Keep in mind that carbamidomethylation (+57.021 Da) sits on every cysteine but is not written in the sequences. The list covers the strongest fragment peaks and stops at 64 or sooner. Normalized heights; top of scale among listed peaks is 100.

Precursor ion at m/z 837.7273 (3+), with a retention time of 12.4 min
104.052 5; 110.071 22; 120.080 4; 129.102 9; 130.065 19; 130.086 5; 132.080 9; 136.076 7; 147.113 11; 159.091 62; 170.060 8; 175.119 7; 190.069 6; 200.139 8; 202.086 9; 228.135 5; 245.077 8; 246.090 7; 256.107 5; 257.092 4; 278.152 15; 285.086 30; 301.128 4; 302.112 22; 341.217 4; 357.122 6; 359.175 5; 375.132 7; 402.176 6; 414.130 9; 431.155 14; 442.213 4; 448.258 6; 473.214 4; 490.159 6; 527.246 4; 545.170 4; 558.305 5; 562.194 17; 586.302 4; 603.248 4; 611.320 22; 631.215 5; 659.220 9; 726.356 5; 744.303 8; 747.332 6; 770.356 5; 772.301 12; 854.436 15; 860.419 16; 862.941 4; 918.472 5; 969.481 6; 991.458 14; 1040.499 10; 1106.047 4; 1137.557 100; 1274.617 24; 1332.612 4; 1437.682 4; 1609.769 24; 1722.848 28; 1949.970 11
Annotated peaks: y_1 at 147.113, y_2 at 278.152, y_4 at 448.258, y_5 at 611.320, y_6 at 726.356, y_7 at 854.436, y_8 at 969.481, y_9 at 1040.499, y_10 at 1137.557, y_11 at 1274.617, y_12 at 1437.682, y_14 at 1609.769, y_15 at 1722.848, y_16++ at 918.472, y_17 at 1949.970, b_2 at 302.112, b_3 at 431.155, b_4 at 562.194, y_1-H2O at 129.102, y_1-NH3 at 130.086, b_5-NH3 at 659.220, b_6-NH3 at 772.301, int. NI-CO at 200.139, int. NI at 228.135, int. DE at 245.077, int. MN at 246.090, int. YH at 301.128, int. NIL at 341.217, int. EMN-H2O at 357.122, int. MNI at 359.175, int. EMN at 375.132, int. TYH at 402.176, int. ATYH at 473.214, int. DEMN at 490.159, int. PADKD at 527.246, immonium M at 104.052, immonium H at 110.071, immonium Y at 136.076, immonium W at 159.091
Putative peptide: WDEMNILATYHPADKDYGLMK 0.99
Molecular formula: C113H167N27O34S2; Precursor mass error: -0.4 ppm; Matched intensity: 73%; Backbone bonds with an ion: 17 of 20; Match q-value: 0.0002; Residues whose order the peaks leave open: W1-D2, A8-T9, G18-L19

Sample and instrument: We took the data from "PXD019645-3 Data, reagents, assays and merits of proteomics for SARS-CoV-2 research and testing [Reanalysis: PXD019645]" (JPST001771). Sample details: material: cells. The sample was digested using trypsin. Source instrument: Orbitrap Fusion Lumos.